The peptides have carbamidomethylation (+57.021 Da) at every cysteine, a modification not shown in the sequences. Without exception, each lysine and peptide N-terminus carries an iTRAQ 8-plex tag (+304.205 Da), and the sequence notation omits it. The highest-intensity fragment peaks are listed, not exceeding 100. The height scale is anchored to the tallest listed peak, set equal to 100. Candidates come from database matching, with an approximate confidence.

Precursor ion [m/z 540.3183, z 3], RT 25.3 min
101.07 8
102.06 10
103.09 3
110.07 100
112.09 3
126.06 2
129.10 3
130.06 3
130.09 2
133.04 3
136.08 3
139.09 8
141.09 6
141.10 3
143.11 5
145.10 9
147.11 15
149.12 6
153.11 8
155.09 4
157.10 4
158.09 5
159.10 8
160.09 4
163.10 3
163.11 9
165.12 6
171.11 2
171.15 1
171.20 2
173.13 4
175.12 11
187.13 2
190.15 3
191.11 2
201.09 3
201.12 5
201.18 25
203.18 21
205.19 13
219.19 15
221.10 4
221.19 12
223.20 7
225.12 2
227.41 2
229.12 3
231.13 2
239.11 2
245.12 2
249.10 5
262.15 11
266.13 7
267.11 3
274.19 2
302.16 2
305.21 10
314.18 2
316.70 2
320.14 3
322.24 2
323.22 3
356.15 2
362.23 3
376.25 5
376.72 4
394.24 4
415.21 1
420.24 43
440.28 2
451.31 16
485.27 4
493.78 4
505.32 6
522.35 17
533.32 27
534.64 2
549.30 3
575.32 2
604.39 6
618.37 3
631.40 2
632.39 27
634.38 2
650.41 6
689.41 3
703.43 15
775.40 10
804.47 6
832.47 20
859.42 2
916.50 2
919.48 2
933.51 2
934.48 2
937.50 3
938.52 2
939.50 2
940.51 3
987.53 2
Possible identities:
1) DLVAEHQAK - 0.99
PTMs: only the fixed ones
Theoretical neutral mass: 1617.9300 Da
Mass error: +1.9 ppm
Backbone bonds with an ion: 8 of 8
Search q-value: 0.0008
Observed mass: 1617.933 Da
What each peak is:
101.07: imm. Q
102.06: imm. E
110.07: imm. H
201.09: internal AE
239.11: internal EH-CO
249.10: internal EH-H2O
267.11: internal EH
305.21: intact tag
394.24: y4++
420.24: b1
451.31: y1
485.27: b6++
505.32: a2
522.35: y2
533.32: b2
534.64: parent-NH3+++
549.30: b7++
604.39: a3
632.39: b3
650.41: y3
703.43: b4
804.47: a5
832.47: b5
916.50: y5

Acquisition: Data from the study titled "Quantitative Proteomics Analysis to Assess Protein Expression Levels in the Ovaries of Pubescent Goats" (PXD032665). Biological source: Capra hircus. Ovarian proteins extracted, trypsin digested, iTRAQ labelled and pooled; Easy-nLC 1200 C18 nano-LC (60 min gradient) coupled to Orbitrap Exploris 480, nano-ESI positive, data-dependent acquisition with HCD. Conditions of this sample: strain: Anhui white goat; material: ovary; itraq mix: prepubertal and pubertal ovaries. The protease used was trypsin.